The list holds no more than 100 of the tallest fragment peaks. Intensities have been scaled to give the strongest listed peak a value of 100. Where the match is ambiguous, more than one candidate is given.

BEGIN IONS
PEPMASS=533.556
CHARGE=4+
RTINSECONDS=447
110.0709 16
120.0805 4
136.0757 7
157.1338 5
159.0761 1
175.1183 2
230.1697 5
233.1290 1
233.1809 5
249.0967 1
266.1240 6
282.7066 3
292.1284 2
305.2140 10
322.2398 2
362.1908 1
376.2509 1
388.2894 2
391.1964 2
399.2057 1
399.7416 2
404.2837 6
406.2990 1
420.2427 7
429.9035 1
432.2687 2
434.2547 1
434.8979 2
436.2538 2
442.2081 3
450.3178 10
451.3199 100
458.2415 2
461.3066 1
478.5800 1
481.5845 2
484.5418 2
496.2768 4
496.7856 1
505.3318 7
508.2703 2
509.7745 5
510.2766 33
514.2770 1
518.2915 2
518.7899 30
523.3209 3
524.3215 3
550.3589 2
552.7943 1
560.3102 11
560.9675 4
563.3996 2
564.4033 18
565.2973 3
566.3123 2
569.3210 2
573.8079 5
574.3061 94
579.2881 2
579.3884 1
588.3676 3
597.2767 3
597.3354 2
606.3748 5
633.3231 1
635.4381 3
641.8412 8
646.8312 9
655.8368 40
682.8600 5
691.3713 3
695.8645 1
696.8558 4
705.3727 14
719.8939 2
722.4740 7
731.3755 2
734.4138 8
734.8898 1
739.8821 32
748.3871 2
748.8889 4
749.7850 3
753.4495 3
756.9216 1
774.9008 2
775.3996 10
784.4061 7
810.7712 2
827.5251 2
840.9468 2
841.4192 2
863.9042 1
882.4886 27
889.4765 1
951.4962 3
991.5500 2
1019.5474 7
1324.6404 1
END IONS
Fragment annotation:
H immonium 110.0709
F immonium 120.0805
Y immonium 136.0757
SA internal 159.0761
HQ internal 266.1240
y2++ 282.7066
QY internal 292.1284
tag ion 305.2140
QYV internal 391.1964
b1 404.2837
y1 451.3199
b2 505.3318
b6++ 510.2766
y2 564.4033
b7-H2O++ 565.2973
b7++ 574.3061
b3-H2O 588.3676
b3 606.3748
y3 635.4381
b8-H2O++ 646.8312
b8++ 655.8368
b9-NH3++ 696.8558
b9++ 705.3727
y4 722.4740
b10-H2O++ 739.8821
b10++ 748.8889
b4 753.4495
b11-H2O++ 775.3996
b11++ 784.4061
b12++ 840.9468
b5 882.4886
a6 991.5500
b6 1019.5474
Best candidate: (+304.21)-VTTFEHQYVSAIK(+304.21)
Match probability: 0.99
Matched intensity: 71%
Bond coverage: 12 of 12
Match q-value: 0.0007
Taxon: Homo sapiens
Order not shown by the fragments: none

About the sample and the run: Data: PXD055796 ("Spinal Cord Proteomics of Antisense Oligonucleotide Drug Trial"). The specimen is from Homo sapiens. Recorded for this sample: run type: fraction series; material: spinal cord tissue; extract: high-pH reversed-phase peptide fraction; fraction: 06. The proteins underwent trypsin digestion. The mass spectrometer used was Orbitrap Astral, with HCD as the fragmentation method.